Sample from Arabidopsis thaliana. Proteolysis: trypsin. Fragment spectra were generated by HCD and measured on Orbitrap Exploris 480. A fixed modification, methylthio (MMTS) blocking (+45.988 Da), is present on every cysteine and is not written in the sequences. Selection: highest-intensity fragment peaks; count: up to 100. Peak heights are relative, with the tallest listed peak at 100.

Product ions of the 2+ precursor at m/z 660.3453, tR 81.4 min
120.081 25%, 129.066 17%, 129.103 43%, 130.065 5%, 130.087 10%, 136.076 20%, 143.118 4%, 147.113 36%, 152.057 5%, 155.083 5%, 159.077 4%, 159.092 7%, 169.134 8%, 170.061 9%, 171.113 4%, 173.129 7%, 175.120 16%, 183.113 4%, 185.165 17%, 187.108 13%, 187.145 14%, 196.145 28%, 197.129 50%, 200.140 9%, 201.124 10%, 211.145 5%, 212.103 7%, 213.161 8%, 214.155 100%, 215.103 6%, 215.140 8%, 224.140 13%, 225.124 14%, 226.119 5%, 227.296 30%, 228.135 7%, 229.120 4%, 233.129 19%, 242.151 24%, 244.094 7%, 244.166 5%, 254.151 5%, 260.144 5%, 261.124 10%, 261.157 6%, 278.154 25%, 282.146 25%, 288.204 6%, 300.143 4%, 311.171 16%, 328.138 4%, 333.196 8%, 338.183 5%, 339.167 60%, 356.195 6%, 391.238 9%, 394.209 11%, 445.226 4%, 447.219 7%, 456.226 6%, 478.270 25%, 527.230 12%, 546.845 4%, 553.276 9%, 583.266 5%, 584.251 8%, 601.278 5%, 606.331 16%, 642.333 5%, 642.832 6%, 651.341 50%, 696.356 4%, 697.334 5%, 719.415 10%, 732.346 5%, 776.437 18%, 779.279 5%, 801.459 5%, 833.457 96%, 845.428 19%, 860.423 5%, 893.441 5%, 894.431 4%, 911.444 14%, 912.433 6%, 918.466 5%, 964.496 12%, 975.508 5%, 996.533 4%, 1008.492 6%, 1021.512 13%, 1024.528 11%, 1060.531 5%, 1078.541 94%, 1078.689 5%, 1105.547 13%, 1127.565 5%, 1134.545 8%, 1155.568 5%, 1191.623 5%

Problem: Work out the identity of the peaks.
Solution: {"129.10": "y1-H2O", "130.09": "y1-NH3", "143.12": "int. IG-CO", "147.11": "y1", "171.11": "int. IG", "173.13": "int. SL-CO", "183.11": "int. SL-H2O", "201.12": "int. SL", "214.16": "a2", "224.14": "b2-H2O", "225.12": "b2-NH3", "228.14": "int. IGG", "242.15": "b2", "260.14": "y2-H2O", "261.12": "y2-NH3", "278.15": "y2", "282.15": "b3-NH3", "338.18": "b4-H2O", "339.17": "b4-NH3", "356.20": "b4", "391.24": "y3", "478.27": "y4", "527.23": "b6-NH3", "583.27": "b7-H2O", "584.25": "b7-NH3", "601.28": "b7", "606.33": "y5", "651.34": "prec-H2O²⁺", "696.36": "b8-H2O", "697.33": "b8-NH3", "719.42": "y6", "776.44": "y7", "833.46": "y8", "911.44": "b10-H2O", "912.43": "b10-NH3", "964.50": "y9", "1021.51": "y10", "1024.53": "b11-H2O", "1060.53": "y11-H2O", "1078.54": "y11", "1155.57": "b12-H2O", "1191.62": "y12"}

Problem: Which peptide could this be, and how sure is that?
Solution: QIGGMGGLQSLMK [0.99]